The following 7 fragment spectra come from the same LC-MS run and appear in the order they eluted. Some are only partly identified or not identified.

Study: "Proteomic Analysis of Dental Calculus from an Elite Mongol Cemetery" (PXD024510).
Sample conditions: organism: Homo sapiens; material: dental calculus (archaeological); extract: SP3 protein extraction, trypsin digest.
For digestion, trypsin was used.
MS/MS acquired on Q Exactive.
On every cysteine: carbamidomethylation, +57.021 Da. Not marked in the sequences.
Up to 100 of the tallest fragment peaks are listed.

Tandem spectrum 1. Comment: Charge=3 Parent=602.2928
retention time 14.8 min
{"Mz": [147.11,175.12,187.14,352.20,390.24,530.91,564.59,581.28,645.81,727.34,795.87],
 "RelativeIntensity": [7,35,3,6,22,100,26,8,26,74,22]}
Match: LTHYESSYYRDSKR (prob. 90%)
Identified fragments: y1 at 175.12, a2 at 187.14, b3 at 352.20, y3 at 390.24, y12^3 at 530.91, y13^3 at 564.59, y9^2 at 581.28, y10^2 at 645.81, y11^2 at 727.34, y12^2 at 795.87

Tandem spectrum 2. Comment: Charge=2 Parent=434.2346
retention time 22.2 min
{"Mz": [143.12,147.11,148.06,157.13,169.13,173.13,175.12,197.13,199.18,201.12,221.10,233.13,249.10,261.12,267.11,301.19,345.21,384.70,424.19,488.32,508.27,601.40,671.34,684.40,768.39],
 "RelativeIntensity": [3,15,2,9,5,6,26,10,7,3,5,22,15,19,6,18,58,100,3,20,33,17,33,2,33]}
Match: VPYYPTK (prob. 90%)
Identified fragments: y1 at 147.11, a2 at 169.13, b2 at 197.13, int PY-CO at 233.13, int PY at 261.12, y3 at 345.21, y6^2 at 384.70, int PYY at 424.19, y4 at 508.27, y5 at 671.34, y6 at 768.39

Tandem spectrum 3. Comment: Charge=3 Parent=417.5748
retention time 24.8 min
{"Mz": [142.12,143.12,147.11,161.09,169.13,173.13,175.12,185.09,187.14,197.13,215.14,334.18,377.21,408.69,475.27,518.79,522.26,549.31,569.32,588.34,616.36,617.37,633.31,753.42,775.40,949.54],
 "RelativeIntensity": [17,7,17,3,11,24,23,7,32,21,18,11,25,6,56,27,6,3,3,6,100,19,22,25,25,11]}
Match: ITSPVHPGTTLK (prob. 95%)
Identified fragments: y1 at 147.11, int SP at 185.09, a2 at 187.14, b2-H2O at 197.13, b2 at 215.14, int PVH at 334.18, y7^2 at 377.21, y9^2 at 475.27, y10^2 at 518.79, y11^2 at 569.32, y6 at 616.36, y7 at 753.42, y9 at 949.54

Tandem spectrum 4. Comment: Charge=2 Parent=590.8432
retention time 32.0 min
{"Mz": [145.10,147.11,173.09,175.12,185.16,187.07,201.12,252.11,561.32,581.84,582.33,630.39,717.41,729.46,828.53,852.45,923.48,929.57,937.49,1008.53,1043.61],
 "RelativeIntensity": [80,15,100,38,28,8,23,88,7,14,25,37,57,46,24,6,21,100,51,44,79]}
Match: HNTVVAVIATR (prob. 99%)
Identified fragments: int AT-CO at 145.10, int AT at 173.09, y1 at 175.12, int TV at 201.12, b2 at 252.11, prec-H2O^2 at 581.84, prec-NH3^2 at 582.33, y6 at 630.39, y7 at 729.46, y8 at 828.53, y9 at 929.57, y10 at 1043.61

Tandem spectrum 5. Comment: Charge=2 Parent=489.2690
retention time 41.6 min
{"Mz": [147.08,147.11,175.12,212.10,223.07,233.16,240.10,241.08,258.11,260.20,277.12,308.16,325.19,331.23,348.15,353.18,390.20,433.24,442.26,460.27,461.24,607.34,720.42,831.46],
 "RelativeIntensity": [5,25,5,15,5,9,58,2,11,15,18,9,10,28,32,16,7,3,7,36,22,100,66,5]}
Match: EQIFEAIK (prob. 99%)
Identified fragments: y1 at 147.11, b2-H2O at 240.10, b2-NH3 at 241.08, b2 at 258.11, y2 at 260.20, int FE at 277.12, y3 at 331.23, int FEA at 348.15, b3-H2O at 353.18, int IFE at 390.20, y4-H2O at 442.26, y4 at 460.27, int IFEA at 461.24, y5 at 607.34, y6 at 720.42, y7-NH3 at 831.46

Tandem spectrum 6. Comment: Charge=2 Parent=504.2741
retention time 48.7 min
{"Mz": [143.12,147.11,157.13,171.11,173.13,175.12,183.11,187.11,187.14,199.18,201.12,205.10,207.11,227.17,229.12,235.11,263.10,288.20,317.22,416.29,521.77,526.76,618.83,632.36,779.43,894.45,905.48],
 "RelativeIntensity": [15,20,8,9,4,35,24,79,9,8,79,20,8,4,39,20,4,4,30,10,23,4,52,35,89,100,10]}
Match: IDFSEVGIK (prob. 95%)
Identified fragments: int GI-CO at 143.12, y1 at 147.11, int GI at 171.11, a2 at 201.12, int FS-CO at 207.11, b2 at 229.12, int FS at 235.11, int DF at 263.10, y3 at 317.22, y4 at 416.29, y6 at 632.36, y7 at 779.43, y8 at 894.45

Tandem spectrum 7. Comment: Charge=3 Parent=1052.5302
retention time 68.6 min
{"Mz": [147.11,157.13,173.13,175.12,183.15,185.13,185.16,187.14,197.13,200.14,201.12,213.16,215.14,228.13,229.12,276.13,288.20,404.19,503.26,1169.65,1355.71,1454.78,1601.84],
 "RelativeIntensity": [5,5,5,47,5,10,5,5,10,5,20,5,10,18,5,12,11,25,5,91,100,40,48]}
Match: unassigned